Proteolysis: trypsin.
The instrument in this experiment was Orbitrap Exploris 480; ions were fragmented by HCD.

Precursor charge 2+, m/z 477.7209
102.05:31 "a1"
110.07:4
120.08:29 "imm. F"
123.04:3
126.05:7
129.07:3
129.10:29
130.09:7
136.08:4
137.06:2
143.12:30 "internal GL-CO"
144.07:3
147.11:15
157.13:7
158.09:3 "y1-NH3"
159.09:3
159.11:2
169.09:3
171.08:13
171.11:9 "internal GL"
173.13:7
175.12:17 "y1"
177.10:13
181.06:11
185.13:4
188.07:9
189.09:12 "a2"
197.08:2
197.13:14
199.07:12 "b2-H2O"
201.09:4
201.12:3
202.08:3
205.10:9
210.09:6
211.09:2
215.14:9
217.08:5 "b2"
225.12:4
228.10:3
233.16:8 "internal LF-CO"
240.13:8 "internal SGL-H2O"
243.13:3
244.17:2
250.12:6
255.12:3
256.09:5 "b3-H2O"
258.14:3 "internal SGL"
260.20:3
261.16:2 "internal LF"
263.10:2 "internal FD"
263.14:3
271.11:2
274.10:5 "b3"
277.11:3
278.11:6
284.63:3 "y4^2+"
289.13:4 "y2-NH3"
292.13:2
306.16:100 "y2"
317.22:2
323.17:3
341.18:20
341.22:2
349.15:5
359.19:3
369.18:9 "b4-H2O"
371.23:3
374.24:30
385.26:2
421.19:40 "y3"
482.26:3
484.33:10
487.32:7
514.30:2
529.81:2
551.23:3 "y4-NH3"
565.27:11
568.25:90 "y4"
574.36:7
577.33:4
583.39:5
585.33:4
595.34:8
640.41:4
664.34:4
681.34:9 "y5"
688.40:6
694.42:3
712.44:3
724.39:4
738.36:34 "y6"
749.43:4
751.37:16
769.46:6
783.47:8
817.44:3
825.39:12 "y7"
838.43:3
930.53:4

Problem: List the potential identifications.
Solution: ESGLFDMR
Probability: 0.99
Also possible: none
Looks chimeric with: ELEKLENSLGGIK (3+), giving 147.11 y1, 243.13 b2, 260.20 y2, 317.22 y3, 374.24 y4, 487.32 y5, 574.36 y6, 688.40 y7, 817.44 y8, 930.53 y9